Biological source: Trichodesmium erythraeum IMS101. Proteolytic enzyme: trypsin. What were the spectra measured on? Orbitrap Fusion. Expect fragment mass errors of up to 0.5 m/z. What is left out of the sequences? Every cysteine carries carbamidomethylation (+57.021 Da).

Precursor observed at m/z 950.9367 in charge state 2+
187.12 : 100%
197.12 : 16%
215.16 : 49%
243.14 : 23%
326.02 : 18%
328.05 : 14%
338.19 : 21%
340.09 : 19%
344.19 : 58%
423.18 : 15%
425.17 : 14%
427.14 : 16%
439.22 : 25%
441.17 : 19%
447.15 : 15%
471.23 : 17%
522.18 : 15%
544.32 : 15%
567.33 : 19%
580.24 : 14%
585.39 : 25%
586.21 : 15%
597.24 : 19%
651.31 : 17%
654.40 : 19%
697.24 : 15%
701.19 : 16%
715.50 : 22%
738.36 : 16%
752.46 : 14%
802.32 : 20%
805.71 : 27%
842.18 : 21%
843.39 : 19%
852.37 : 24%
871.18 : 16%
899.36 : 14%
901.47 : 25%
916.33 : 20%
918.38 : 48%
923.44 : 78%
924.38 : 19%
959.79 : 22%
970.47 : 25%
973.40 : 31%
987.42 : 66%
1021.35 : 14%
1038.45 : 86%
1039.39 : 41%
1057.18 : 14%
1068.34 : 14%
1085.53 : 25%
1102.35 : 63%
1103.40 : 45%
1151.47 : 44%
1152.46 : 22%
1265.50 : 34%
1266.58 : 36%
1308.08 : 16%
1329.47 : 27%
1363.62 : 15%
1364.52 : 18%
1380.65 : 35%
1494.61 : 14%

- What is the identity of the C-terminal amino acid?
  The residue is arginine (R).

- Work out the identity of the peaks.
  y2 +YR: 338.19
y6: 802.32
y7 +N: 916.33
y8 +A: 987.42
y9 +D: 1102.35
y11 +NL: 1329.47
b2 +TI: 215.16
b3 +E: 344.19
y5-H2O: 697.24
y7-NH3: 899.36
b2-H2O: 197.12
a2: 187.12
a5: 544.32
y3 or b4-H2O: 439.22
y9 isotope: 1103.40

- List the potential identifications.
  TIELDNLDANSEM[Oxidation]TYR (confidence 0.99)

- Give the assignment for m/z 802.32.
  m/z 802.32 is due to y6, that is, the last 6 residues (SEMTYR), charge 1+.

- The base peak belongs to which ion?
  The peak at m/z 187.12 is a2: the first 2 residues (TI), charge 1+, minus CO.